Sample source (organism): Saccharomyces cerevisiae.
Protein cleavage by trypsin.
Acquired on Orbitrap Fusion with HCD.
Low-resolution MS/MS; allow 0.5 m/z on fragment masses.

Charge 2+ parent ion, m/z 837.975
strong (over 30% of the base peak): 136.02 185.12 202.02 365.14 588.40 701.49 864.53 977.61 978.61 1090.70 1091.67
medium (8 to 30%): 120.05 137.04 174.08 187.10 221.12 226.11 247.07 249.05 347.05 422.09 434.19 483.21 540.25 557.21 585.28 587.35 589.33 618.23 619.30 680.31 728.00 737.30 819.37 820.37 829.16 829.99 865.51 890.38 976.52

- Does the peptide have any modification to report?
  Yes, report a heavy SILAC label on K13 and a heavy SILAC label on K14.

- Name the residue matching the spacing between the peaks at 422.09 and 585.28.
  gap=163.19; residue=tyrosine (Y); residue mass=163.06

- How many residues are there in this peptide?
  Residue count: 14.

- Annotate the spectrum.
  y5 588.40, y6 +L 701.49, y7 +Y 864.53, y8 +I 977.61, y9 +I 1090.70, b2 +NS 202.02, b3 +Y 365.14, b4 +G 422.09, b5 +Y 585.28, b2-NH3 185.12, b3-H2O 347.05, b6-H2O 680.31, a2 174.08, a5 557.21, precursor-H2O++ 829.16, imm Y 136.02, y5 M+1 589.33, y7 M+1 865.51, y8 M+1 978.61, y9 M+1 1091.67

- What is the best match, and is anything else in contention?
  NSYGYIIYLPSLK(+8.01)K(+8.01)
Estimated probability: 99%

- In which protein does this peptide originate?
  Transposon Ty1-DR6 Gag-Pol polyprotein (TY1B-DR6, P0C2I3), residues 866 to 879; the same sequence is also encoded elsewhere (other genes: 42).

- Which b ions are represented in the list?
  b2, b3, b4 and b5.